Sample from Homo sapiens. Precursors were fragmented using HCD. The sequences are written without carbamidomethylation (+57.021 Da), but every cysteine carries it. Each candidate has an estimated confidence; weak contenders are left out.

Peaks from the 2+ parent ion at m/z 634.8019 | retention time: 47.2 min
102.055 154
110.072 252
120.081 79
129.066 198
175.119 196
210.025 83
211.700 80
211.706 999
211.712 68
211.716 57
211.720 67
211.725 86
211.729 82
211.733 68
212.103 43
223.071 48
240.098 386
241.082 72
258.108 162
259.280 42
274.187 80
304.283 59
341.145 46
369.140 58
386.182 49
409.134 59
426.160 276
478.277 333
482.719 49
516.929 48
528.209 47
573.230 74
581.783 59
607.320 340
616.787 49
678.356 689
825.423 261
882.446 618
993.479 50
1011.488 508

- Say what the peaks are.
  175.119 -> y1 +R; 274.187 -> y2 +V; 478.277 -> y4 +GF; 607.320 -> y5 +E; 678.356 -> y6 +A; 825.423 -> y7 +F; 882.446 -> y8 +G; 1011.488 -> y9 +E; 258.108 -> b2 +EQ; 993.479 -> y9-H2O; 240.098 -> b2-H2O; 241.082 -> b2-NH3; 369.140 -> b3-H2O; 426.160 -> b4-H2O; 573.230 -> b5-H2O; 102.055 -> a1; 120.081 -> imm. F

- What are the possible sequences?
  EQEGFAEGFVR (very high)

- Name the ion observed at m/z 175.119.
  Peak m/z 175.119 -> y1: the last residue (R), charge 1+.

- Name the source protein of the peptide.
  Transcription factor Jun (JUN, P05412), residues 106 to 116.

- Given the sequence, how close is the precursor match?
  Calculated m/z: 634.7989; error: +4.7 ppm.

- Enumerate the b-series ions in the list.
  b2.